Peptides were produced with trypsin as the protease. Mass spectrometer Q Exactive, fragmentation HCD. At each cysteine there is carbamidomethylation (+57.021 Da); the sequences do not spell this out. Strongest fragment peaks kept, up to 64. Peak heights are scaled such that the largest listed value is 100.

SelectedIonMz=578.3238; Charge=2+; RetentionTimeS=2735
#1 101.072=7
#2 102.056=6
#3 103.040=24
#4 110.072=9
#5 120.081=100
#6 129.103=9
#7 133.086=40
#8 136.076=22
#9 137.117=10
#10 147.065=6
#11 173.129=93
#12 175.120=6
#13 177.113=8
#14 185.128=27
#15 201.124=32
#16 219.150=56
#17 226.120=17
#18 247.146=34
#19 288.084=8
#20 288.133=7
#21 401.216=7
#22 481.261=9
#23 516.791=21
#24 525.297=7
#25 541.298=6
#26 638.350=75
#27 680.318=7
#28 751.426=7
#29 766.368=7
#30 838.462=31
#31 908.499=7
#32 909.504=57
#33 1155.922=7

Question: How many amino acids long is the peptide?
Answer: It has 10 residues.

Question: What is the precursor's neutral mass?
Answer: With 1.00728 as the proton mass, (m/z − 1.00728) × 2 = 1154.633 Da.

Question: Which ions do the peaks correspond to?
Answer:
185.128,y1
541.298,y4
638.350,y5
838.462,y7
909.504,y8
247.146,b2
219.150,a2
173.129,int. SL-CO
201.124,int. SL
226.120,int. PQ
101.072,imm Q
102.056,imm E
120.081,imm F

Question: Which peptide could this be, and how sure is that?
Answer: VFASLPQVER[Label:13C(6)15N(4)]
Est. probability: 99%
Could also be: -

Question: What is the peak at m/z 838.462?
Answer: The ion y7 gives the peak at m/z 838.462; it corresponds to the last 7 residues (SLPQVER), charge 1+.

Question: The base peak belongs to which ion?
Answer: The m/z 120.081 peak is imm F, meaning the immonium ion of phenylalanine.

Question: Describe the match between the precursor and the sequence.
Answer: The m/z calculates to 578.3234, so the error is +0.6 ppm.